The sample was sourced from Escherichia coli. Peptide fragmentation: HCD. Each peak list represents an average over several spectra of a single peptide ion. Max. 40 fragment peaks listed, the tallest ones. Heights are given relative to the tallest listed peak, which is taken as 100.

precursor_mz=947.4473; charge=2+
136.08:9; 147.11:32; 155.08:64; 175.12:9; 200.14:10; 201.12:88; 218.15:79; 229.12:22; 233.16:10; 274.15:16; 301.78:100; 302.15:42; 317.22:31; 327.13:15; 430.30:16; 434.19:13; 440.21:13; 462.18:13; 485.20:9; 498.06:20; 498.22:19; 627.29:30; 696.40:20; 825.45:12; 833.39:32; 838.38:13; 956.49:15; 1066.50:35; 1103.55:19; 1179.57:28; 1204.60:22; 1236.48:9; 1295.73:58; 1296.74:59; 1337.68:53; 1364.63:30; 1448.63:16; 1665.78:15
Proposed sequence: DIPGFC[+57.0215]TFMEHELVAK [high, 99%]
Chemical formula: C85H128N20O25S2
Protein match: Sulfur carrier protein TusA (tusA, P0A890)
Residues: 51-66
Species: Escherichia coli
Residues whose order the peaks leave open: D1-I2, P3-F5, H11-E12
Assignments: 147.11 y1 | 200.14 y2-18 | 201.12 a2 | 218.15 y2 | 229.12 b2 | 302.15 internal PGF | 317.22 y3 | 430.30 y4 | 462.18 internal PGFC[+57.0215] | 696.40 y6 | 825.45 y7 | 833.39 y14^2 | 956.49 y8 | 1103.55 y9 | 1204.60 y10 | 1364.63 y11 | 1665.78 y14